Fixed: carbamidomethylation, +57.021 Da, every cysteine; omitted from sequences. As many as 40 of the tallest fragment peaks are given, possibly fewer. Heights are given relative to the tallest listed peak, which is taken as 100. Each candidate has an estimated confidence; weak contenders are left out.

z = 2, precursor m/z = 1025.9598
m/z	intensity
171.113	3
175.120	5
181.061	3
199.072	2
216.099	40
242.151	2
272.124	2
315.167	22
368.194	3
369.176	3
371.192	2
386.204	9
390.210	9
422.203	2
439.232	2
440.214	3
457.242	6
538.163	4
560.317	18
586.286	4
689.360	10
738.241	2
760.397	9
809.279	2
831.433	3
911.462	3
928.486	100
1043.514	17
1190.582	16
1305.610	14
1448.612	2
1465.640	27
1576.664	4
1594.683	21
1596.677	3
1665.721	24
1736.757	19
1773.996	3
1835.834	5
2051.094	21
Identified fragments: 175.12 = y1, 390.21 = y3, 560.32 = y5, 689.36 = y6, 760.40 = y7, 831.43 = y8, 928.49 = y9, 1043.51 = y10, 1190.58 = y11, 1305.61 = y12, 1465.64 = y13, 1594.68 = y14, 1665.72 = y15, 1736.76 = y16, 1835.83 = y17, 216.10 = b2, 315.17 = b3, 386.20 = b4, 457.24 = b5, 586.29 = b6, 911.46 = y9-NH3, 1448.61 = y13-NH3, 1576.66 = y14-H2O, 199.07 = b2-NH3, 368.19 = b4-H2O, 369.18 = b4-NH3, 439.23 = b5-H2O, 440.21 = b5-NH3, 171.11 = internal-VA, 242.15 = internal-VAA, 272.12 = internal-AAE, 371.19 = internal-VAAE, 538.16 = internal-CDFD
Top hit: SQVAAECDFDPAAEGLSQR 99%
Modifications: only the fixed ones | Calculated monoisotopic mass: 2049.9062 Da | Precursor mass error: -0.6 ppm | Bonds covered: 15 of 18 | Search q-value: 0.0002 | Protein: Actinorhodin polyketide putative beta-ketoacyl synthase 1 (SRIMR7_02395, A0ABY3YSM3) | Residues the ladder does not order: S1-Q2, G15-L16, S17-Q18

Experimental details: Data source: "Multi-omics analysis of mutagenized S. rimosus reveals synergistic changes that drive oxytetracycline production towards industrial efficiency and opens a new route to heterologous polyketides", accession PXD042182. Sample from Streptomyces rimosus subsp. rimosus. The sample: material: cells. Digestion: trypsin. Instrument used: Q Exactive HF. Multiply charged fragments may be listed at their singly charged m/z, since the data were charge-deconvoluted.